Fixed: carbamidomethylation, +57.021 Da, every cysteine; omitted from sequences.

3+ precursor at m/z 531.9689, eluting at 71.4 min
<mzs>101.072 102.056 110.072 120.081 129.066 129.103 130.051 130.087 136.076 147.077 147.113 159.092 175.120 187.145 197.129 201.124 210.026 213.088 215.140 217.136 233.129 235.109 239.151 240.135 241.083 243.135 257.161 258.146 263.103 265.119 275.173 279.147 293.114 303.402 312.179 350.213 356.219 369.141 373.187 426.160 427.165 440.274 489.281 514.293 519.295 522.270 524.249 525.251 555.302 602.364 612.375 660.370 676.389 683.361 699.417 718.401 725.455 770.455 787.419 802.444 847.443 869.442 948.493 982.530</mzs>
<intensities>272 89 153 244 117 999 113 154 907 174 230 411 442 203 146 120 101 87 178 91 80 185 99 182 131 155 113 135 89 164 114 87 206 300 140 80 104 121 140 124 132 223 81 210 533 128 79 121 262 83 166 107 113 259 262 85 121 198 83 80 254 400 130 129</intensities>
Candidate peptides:
* KQLEIIWQDKHR (very high)
Modified residues: none | Matched intensity: 30% | Bond coverage: 8 of 11 | Measured neutral mass: 1592.885 Da | Order taken from the database: K1-Q2, L3-I5
What each peak is:
* 101.072 = immonium Q
* 102.056 = immonium E
* 110.072 = immonium H
* 159.092 = immonium W
* 175.120 = y1
* 239.151 = b2-18
* 240.135 = b2-17
* 257.161 = b2
* 312.179 = y2
* 356.219 = int. LEI
* 440.274 = y3
* 555.302 = y4
* 612.375 = b5
* 660.370 = y10-18^2
* 683.361 = y5
* 725.455 = b6
* 869.442 = y6
* 982.530 = y7

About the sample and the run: Biological source: Drosophila melanogaster. The protease used was trypsin. Fragmentation | HCD.